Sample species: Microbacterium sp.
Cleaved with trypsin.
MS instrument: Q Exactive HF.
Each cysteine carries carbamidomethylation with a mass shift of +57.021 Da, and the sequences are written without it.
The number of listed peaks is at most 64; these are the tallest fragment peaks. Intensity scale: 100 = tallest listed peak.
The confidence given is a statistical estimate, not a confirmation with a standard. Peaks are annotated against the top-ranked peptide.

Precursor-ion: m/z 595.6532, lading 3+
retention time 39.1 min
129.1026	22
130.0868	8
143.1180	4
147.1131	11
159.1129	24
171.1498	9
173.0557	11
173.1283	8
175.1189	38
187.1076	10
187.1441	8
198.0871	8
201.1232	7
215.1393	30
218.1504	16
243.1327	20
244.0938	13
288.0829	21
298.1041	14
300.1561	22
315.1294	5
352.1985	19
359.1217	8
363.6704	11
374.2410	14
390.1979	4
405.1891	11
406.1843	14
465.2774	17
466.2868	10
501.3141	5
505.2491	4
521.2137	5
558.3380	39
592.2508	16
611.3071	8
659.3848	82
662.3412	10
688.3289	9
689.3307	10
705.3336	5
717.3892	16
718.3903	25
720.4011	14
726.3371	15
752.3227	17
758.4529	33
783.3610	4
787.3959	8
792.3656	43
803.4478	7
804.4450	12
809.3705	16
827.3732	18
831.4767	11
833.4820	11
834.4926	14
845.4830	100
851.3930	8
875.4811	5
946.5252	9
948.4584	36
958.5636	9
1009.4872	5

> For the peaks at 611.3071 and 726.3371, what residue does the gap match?
The interval measures 115.0300 and matches aspartate (D), residue mass 115.0269.

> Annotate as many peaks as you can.
175.1189 (y1), 363.6704 (b6++), 405.1891 (b7-H2O++), 501.3141 (y4), 505.2491 (b9-H2O++), 558.3380 (y5), 611.3071 (b5), 659.3848 (y6), 662.3412 (b6-CH4SO), 726.3371 (b6), 758.4529 (y7), 809.3705 (b7-H2O), 827.3732 (b7), 845.4830 (y8), 958.5636 (y9), 1009.4872 (b9-H2O)

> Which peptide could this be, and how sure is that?
M[Oxidation]RHGLDTISVTGNVLR - 99%
Looks chimeric with: ITHLPTGLVVSM[Oxidation]QNEK, charge 3, m/z 594.99; its peaks: 147.1131 (y1), 215.1393 (b2), 352.1985 (b3), 390.1979 (y3), 720.4011 (b7), 752.3227 (y6), 833.4820 (b8), 851.3930 (y7)